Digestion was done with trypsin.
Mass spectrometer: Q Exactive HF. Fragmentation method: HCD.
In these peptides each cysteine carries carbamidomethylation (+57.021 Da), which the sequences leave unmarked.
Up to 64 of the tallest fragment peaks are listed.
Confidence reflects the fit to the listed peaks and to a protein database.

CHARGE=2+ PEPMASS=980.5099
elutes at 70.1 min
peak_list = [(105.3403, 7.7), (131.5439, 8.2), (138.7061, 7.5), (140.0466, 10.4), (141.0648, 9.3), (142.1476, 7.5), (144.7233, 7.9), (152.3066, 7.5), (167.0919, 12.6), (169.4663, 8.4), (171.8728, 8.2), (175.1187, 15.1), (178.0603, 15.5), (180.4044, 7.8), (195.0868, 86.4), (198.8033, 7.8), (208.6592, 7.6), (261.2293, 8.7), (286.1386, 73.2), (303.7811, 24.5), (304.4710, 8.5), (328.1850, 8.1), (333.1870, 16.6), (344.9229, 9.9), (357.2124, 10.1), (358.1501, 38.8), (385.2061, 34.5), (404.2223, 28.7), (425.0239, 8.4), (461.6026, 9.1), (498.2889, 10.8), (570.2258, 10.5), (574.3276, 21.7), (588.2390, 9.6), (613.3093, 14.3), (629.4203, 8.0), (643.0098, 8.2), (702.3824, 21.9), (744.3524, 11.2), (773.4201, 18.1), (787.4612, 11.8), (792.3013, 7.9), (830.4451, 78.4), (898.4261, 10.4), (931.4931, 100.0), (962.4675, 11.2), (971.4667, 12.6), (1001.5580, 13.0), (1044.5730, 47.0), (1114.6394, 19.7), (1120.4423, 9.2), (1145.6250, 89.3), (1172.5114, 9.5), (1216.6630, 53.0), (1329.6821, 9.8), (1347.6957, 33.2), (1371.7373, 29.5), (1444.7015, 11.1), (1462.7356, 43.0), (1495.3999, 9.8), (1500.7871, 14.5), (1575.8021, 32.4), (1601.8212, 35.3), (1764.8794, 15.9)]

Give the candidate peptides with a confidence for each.
ADVVLDMATLTGAQGIATGR
Match probability: 0.99

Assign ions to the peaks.
175.1187 [y1], 333.1870 [y3], 404.2223 [y4], 574.3276 [y6], 702.3824 [y7], 773.4201 [y8], 830.4451 [y9], 931.4931 [y10], 1044.5730 [y11], 1145.6250 [y12], 1216.6630 [y13], 1347.6957 [y14], 1462.7356 [y15], 1575.8021 [y16], 286.1386 [b3], 385.2061 [b4], 498.2889 [b5], 613.3093 [b6], 744.3524 [b7], 1329.6821 [y14-18], 1444.7015 [y15-18], 898.4261 [b9-18], 357.2124 [a4], 328.1850 [internal VLD]
Apparently also in the isolation window: GHYTEGAELVDSVLDVVR, 2+, precursor 979.99. Ions: 195.0868 [b2], 358.1501 [b3], 588.2390 [b5], 787.4612 [y7], 1001.5580 [y9], 1114.6394 [y10], 1172.5114 [b11], 1371.7373 [y13], 1500.7871 [y14], 1601.8212 [y15]